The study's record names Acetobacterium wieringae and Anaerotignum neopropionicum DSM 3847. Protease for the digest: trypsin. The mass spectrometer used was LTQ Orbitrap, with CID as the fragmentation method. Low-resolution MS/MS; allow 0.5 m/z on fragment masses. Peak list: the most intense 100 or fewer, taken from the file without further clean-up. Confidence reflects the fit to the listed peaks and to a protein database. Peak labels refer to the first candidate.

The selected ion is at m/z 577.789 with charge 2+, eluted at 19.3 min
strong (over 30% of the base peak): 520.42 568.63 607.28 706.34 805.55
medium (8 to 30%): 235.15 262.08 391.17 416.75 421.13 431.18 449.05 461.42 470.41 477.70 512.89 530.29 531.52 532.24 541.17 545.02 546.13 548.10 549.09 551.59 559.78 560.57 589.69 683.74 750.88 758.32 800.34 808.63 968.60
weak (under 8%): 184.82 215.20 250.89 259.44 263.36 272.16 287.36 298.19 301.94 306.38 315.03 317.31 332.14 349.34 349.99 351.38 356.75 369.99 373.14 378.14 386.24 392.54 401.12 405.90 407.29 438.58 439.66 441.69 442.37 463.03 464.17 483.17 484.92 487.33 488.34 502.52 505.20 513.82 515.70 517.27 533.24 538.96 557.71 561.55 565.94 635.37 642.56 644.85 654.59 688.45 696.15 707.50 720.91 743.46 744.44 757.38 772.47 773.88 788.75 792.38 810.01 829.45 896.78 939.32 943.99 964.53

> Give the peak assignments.
520.42 -> y4+ | 607.28 -> y5+ | 706.34 -> y6+ | 805.55 -> y7+ | 968.60 -> y8+ | 449.05 -> b4+ | 635.37 -> b6+ | 332.14 -> b3-H2O+ | 431.18 -> b4-H2O+ | 530.29 -> b5-H2O+ | 421.13 -> a4+ | 568.63 -> p-H2O++ | 707.50 -> y6+ 13C

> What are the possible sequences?
VSYVVSDETR
ID confidence: almost certain

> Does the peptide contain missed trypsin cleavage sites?
None were missed.

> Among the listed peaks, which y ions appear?
y4, y5, y6, y7 and y8.

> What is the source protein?
Metal-dependent hydrolase (CLNEO_01020, A0A136WHG2, Anaerotignum neopropionicum), residues 67 to 76.